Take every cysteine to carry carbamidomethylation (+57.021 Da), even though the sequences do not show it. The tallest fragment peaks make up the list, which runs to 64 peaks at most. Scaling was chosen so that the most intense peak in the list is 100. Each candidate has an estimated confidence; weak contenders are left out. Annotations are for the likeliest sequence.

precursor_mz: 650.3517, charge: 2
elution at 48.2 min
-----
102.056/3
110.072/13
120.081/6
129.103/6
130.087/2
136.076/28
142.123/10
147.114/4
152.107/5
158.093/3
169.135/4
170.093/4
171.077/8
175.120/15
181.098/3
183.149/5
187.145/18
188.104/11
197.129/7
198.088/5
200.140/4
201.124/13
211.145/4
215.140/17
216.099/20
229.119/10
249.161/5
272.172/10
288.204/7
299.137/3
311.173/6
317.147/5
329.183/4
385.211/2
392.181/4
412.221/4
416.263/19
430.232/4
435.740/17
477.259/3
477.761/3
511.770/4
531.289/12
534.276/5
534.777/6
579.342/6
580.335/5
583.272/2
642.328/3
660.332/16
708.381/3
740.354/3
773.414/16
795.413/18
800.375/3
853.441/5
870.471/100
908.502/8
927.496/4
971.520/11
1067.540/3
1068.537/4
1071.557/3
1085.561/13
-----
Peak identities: 102.056 is E immonium, 158.093 is y(1)-17, 175.120 is y(1), 183.149 is int(PL-28), 187.145 is a(2), 188.104 is int(TN-28), 197.129 is b(2)-18, 198.088 is int(TN-18), 211.145 is int(PL), 215.140 is b(2), 216.099 is int(TN), 288.204 is y(2), 299.137 is int(TNT-18), 311.173 is b(3)-18, 317.147 is int(TNT), 329.183 is b(3), 412.221 is b(4)-18, 416.263 is y(3), 430.232 is b(4), 435.740 is y(7)^2+, 477.259 is y(8)-18^2+, 477.761 is y(8)-18^2+ M+1, 531.289 is y(4), 534.276 is y(9)-18^2+, 534.777 is y(9)-17^2+, 583.272 is int(PLEDQ), 642.328 is y(5)-18, 660.332 is y(5), 773.414 is y(6), 853.441 is y(7)-17, 870.471 is y(7), 971.520 is y(8), 1068.537 is y(9)-17, 1085.561 is y(9)
Ranking:
#1 LTNTPLEDQLR, probability 0.99
PTMs: none; Formula: C55H94N16O20; Calculated monoisotopic mass: 1298.6830 Da; Precursor error: +4.5 ppm; Bonds covered: 9 of 10; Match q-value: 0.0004; Protein match: Ubiquitin-like modifier-activating enzyme 1 (UBA1, P22314); Stretches of unproven order: L1-T2

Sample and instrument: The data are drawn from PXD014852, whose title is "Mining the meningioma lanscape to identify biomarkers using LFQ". Derived from Homo sapiens. The sample: material: brain tumor tissue; clinical group: meningioma. Digestion enzyme: trypsin. The mass spectrometer used was Q Exactive, with HCD as the fragmentation method.